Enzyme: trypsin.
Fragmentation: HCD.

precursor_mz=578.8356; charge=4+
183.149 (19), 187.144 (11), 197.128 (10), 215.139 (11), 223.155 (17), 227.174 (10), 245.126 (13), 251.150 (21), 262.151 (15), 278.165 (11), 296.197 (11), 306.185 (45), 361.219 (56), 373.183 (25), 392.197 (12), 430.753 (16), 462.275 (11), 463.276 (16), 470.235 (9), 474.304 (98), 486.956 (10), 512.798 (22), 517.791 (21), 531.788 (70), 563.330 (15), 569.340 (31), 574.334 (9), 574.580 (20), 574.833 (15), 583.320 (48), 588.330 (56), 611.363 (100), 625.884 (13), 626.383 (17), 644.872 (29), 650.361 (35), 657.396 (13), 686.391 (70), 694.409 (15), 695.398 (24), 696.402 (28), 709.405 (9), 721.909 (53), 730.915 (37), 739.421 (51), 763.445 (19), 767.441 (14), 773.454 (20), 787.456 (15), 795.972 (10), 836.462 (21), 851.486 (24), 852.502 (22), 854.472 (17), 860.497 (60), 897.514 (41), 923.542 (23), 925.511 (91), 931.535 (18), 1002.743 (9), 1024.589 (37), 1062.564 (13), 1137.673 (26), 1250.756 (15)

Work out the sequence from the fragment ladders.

The precursor ion (m/z 578.8356, charge 4+) has a neutral mass of 2311.313 Da.

Reading from the C-terminal end, the y series starts at water plus a proton (19.018):
y2 262.151: +243.133 = a gap that may be D + K, or R + S (this step gives no order)
y3 361.219: +99.068 = V
y4 474.304: +113.085 = L/I
y5 611.363: +137.059 = H
y6 739.421: +128.058 = Q
y7 852.502: +113.081 = L/I
y8 923.542: +71.040 = A
y9 1024.589: +101.047 = T
y10 1137.673: +113.084 = L/I
y11 1250.756: +113.083 = L/I
Final y -> MH+: 1061.56 = a stretch that the mass alone does not identify

In the b series, reading runs from the N-terminus and begins at a proton (1.007):
b(n) 373.183: +372.176 = possibly W + W
b(n) 470.235: +97.052 = P
b(n) 583.320: +113.085 = L/I
b(n) 696.402: +113.082 = L/I
b(n) 767.441: +71.039 = A
b(n) 854.472: +87.031 = S
b(n) 925.511: +71.039 = A
b(n) 1062.564: +137.053 = H

That gives [372.176 Da]PLLASAHLLTALQHLV[243.133 Da]; these steps do not settle the rest. L = Leu or Ile.

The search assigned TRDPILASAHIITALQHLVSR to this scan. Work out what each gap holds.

372.176 = TRD (calculated 372.176)
243.133 = SR (calculated 243.133)
The peptide's calculated mass is 2311.312 Da.

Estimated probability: 99%
Explained peaks: int IT-CO = 187.144, int IT-H2O = 197.128, int IT = 215.139, int HI-CO = 223.155, int IL = 227.174, y2-NH3 = 245.126, int HI = 251.150, y2 = 262.151, y5^2 = 306.185, y3 = 361.219, b3 = 373.183, y8^2 = 462.275, y12^3 = 463.276, b4 = 470.235, y4 = 474.304, y13^3 = 486.956, y9^2 = 512.798, b10^2 = 531.788, y10^2 = 569.340, p-H2O^4 = 574.334, p-NH3^4 = 574.580, p-NH3^4 13C = 574.833, b5 = 583.320, b11^2 = 588.330, y5 = 611.363, y11^2 = 625.884, y11^2 13C = 626.383, b12^2 = 644.872, b13-H2O^2 = 686.391, y12^2 = 694.409, b13^2 = 695.398, b6 = 696.402, b14-H2O^2 = 721.909, b14^2 = 730.915, y6 = 739.421, b7 = 767.441, y14^2 = 773.454, b15^2 = 787.456, b8-H2O = 836.462, b16^2 = 851.486, y7 = 852.502, b8 = 854.472, a9 = 897.514, y8 = 923.542, b9 = 925.511, y9 = 1024.589, b10 = 1062.564, y10 = 1137.673, y11 = 1250.756